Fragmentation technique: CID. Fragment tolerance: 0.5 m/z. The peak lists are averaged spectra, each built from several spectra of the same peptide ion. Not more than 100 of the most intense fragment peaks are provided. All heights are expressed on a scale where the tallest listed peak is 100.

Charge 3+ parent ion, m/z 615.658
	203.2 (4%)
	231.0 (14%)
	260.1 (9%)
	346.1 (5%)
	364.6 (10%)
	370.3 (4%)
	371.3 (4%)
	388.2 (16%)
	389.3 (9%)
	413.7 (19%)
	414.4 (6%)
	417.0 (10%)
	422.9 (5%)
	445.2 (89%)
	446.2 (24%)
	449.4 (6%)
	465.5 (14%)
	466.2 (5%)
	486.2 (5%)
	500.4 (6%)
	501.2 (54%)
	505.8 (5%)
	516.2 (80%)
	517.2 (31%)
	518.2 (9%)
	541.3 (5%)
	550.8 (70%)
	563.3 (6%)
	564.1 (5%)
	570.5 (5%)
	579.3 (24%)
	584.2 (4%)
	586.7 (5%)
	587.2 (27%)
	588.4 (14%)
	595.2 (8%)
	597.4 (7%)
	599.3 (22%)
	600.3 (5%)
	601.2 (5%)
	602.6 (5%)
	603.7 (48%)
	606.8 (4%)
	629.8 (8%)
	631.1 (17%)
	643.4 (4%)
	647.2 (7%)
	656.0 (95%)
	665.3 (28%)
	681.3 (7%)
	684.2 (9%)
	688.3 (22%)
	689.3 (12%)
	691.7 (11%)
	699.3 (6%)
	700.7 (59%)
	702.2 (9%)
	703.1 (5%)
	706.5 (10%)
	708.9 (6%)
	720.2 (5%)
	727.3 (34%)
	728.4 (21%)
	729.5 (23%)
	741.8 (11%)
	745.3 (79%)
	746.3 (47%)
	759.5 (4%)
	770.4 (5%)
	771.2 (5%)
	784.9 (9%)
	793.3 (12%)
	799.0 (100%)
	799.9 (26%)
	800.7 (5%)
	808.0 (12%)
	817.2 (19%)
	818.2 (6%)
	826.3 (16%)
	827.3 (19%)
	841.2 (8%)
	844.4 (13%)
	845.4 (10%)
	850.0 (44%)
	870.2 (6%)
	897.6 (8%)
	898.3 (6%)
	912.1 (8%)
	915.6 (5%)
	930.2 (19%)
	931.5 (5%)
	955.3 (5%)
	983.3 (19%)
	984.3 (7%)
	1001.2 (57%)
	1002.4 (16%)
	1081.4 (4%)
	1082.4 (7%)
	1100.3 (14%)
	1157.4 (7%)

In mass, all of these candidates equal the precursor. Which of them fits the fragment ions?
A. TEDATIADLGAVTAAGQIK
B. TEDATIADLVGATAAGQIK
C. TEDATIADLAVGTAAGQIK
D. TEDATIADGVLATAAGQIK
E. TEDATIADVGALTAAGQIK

TEDATIADLAVGTAAGQIK, option C. The b and y ions that match come to 17 for A, 18 for B, 22 for C, 17 for D and 16 for E.

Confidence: very high
Peak labels: 231.0 b2; 260.1 y2; 346.1 b3; 388.2 y3; 413.7 y9-H2O++; 417.0 b4; 445.2 y4; 446.2 y4 isotope; 465.5 b9++; 501.2 b10++; 516.2 y5; 517.2 y5 isotope; 550.8 b11++; 579.3 b12++; 587.2 y6; 629.8 b13++; 631.1 b6; 665.3 b14++; 684.2 b7-H2O; 688.3 y7; 689.3 y7 isotope; 691.7 b15-H2O++; 700.7 b15++; 702.2 b7; 703.1 b7 isotope; 727.3 y8-H2O; 729.5 b16++; 745.3 y8; 746.3 y8 isotope; 793.3 b17++; 799.0 y17-H2O++; 808.0 y17++; 817.2 b8; 818.2 b8 isotope; 844.4 y9; 850.0 b18++; 930.2 b9; 1082.4 b11-H2O; 1100.3 b11; 1157.4 b12